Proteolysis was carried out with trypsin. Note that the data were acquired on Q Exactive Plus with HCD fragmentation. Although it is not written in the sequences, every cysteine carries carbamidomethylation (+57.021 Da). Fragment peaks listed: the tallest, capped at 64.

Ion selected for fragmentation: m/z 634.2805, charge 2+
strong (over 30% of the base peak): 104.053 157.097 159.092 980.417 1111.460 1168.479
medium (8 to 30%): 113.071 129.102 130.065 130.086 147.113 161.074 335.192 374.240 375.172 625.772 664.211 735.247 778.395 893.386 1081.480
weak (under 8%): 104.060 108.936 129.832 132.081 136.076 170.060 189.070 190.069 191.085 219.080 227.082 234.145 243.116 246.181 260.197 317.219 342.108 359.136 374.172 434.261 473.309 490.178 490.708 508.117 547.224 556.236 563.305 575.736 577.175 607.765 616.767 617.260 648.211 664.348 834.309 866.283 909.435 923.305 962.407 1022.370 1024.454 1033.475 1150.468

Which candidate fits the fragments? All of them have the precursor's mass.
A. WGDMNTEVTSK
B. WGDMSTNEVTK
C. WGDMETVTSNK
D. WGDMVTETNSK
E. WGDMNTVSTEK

The answer is A. Per candidate, the matched b and y ions number 13 for A, 7 for B, 7 for C, 8 for D and 9 for E.

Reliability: 90%
Fragment assignments: 104.05 is imm(M), 129.10 is y1-18, 130.09 is y1-17, 147.11 is y1, 159.09 is imm(W), 234.15 is y2, 335.19 is y3, 359.14 is b3, 434.26 is y4, 490.18 is b4, 563.31 is y5, 625.77 is p-17^2, 664.35 is y6, 778.40 is y7, 834.31 is b7, 909.44 is y8, 1024.45 is y9, 1081.48 is y10